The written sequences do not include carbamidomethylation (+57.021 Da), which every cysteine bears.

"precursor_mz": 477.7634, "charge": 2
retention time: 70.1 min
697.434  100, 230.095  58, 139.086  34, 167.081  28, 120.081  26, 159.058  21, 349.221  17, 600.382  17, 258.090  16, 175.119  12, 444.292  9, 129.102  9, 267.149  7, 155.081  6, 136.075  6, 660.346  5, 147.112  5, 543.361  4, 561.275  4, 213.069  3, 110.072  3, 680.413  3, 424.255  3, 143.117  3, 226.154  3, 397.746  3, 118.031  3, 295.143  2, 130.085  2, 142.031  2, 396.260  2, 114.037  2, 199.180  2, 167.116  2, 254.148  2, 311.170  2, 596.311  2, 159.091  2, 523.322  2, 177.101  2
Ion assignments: 155.081 is int(PG) | 159.058 is a1 | 175.119 is y1 | 230.095 is a2 | 254.148 is int(PGV) | 258.090 is b2 | 311.170 is int(PGVG) | 349.221 is y7^2 | 424.255 is int(PGVGL) | 444.292 is y4 | 523.322 is int(PGVGLV) | 543.361 is y5 | 600.382 is y6 | 680.413 is y7-NH3 | 697.434 is y7
Match: (+26)-CAPGVGLVR (0.80)
Neutral mass: 953.512 Da

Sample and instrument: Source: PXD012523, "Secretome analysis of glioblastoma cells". Species sampled: Homo sapiens. Recorded for this sample: strain: LN308 glioblastoma cell line; material: conditioned medium (secretome); medium: serum-free DMEM; extract: ethanol-precipitated proteins, tryptic digest. The proteins had been digested by trypsin. Fragment spectra were generated by HCD and measured on Q Exactive.